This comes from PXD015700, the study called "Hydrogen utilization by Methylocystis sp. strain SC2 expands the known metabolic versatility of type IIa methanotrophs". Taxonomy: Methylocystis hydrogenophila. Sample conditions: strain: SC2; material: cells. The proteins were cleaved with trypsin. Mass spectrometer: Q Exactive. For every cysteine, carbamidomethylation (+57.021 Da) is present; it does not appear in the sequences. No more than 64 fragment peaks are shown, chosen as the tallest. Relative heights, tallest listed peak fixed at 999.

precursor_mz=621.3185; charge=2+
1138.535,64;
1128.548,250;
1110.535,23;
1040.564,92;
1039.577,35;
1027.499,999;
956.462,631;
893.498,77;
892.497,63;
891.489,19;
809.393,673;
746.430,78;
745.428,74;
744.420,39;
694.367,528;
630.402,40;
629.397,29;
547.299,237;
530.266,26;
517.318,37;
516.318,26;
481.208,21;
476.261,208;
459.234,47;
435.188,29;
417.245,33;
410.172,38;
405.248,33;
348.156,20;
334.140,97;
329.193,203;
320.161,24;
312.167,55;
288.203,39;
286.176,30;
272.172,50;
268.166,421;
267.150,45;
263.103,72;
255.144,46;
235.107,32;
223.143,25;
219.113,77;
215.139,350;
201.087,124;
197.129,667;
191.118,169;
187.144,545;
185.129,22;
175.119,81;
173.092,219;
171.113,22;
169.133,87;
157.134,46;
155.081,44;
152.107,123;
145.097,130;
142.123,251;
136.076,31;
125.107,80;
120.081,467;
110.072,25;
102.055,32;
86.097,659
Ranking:
1. LTAFDFAFGPR (99%)
Theoretical neutral mass: 1240.6241 Da
Cleavages seen: 10 of 10
Residues the ladder does not order: none
Identified fragments: 175.119 = y1 | 272.172 = y2 | 329.193 = y3 | 476.261 = y4 | 547.299 = y5 | 694.367 = y6 | 809.393 = y7 | 956.462 = y8 | 1027.499 = y9 | 1128.548 = y10 | 215.139 = b2 | 286.176 = b3 | 255.144 = y2-NH3 | 312.167 = y3-NH3 | 459.234 = y4-NH3 | 1110.535 = y10-H2O | 197.129 = b2-H2O | 268.166 = b3-H2O | 530.266 = b5-H2O | 187.144 = a2 | 145.097 = int TA-CO | 155.081 = int GP | 173.092 = int TA | 191.118 = int AF-CO | 219.113 = int AF | 235.107 = int FD-CO | 263.103 = int FD | 320.161 = int TAF | 334.140 = int AFD | 410.172 = int FDF | 435.188 = int TAFD | 481.208 = int AFDF | 86.097 = immonium L/I | 120.081 = immonium F